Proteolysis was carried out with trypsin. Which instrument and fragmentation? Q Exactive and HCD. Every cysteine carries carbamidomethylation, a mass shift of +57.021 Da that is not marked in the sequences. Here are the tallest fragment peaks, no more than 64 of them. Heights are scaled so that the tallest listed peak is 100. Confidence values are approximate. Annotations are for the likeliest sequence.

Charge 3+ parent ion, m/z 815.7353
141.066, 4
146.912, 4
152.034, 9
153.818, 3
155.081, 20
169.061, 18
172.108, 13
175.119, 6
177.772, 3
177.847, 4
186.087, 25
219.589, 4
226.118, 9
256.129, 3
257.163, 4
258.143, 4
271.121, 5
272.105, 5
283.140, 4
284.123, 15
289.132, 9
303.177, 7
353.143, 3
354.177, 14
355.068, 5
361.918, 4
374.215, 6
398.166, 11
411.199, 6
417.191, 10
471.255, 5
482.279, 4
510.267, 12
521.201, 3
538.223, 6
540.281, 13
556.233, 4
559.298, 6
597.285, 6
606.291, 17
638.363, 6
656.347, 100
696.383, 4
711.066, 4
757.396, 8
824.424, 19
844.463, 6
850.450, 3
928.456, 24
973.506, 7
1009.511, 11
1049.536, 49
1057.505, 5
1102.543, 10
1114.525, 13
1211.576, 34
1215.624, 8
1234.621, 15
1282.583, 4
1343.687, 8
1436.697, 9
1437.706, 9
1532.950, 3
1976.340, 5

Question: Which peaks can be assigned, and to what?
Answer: y7 656.347 | y13 1211.576 | b2 186.087 | y10 928.456 | internal PG 155.081 | b2-NH3 169.061 | y13 2+ 606.291 | b14 1234.621 | internal GEP 284.123 | internal QPGA 354.177 | y12 1114.525 | internal PGAQGV 510.267 | internal PGEN 398.166 | b11 1009.511 | y16 isotope 1437.706 | internal QP 226.118 | y16 1436.697 | y8 757.396 | y3 303.177 | y1 175.119 | y6 559.298 | y13-H2O 2+ 597.285 | y4 374.215 | b5 411.199 | y11 1057.505 | internal PGENGT 556.233 | b3 283.140 | internal GTP 256.129

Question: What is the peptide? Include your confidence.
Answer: GQPGAQGVKGEPGAPGENGTPGQAGAR
Confidence in the match: 99%